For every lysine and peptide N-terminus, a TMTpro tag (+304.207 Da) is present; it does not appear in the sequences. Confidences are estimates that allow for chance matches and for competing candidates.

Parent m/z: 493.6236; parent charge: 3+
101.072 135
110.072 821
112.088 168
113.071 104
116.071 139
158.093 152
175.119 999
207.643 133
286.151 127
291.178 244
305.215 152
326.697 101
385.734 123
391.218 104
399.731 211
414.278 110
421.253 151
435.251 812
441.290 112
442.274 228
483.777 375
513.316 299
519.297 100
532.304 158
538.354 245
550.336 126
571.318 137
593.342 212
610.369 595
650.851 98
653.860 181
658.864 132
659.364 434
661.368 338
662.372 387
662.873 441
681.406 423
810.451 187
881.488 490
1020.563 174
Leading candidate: HRAEAPPLQR
Est. probability: 0.99
Mods: only the fixed ones
Mass error: +3.5 ppm
Matched intensity: 69%
Bond coverage: 8 of 9
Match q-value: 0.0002
From protein: Interferon-inducible double-stranded RNA-dependent protein kinase activator A (Prkra, Q9WTX2)
Observed mass: 1477.849 Da
Residues whose order the peaks leave open: L8-Q9
Marked peaks: 175.12 [y1+], 513.32 [y4+], 610.37 [y5+], 681.41 [y6+], 810.45 [y7+], 881.49 [y8+], 519.30 [y9++], 442.27 [b1+], 399.73 [b4++], 435.25 [b5++], 483.78 [b6++], 532.30 [b7++], 158.09 [y1-NH3+], 286.15 [y2-NH3+], 593.34 [y5-NH3+], 1020.56 [y9-NH3+], 291.18 [b2-NH3++], 326.70 [b3-NH3++], 391.22 [b4-NH3++], 414.28 [a1+], 101.07 [immonium Q], 110.07 [immonium H], 112.09 [immonium R-NH3], 305.22 [intact tag]

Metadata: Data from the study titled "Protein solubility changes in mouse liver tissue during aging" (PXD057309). Organism(s): Mus musculus. The protease used was trypsin. Instrument = Orbitrap Exploris 480; fragmentation = HCD.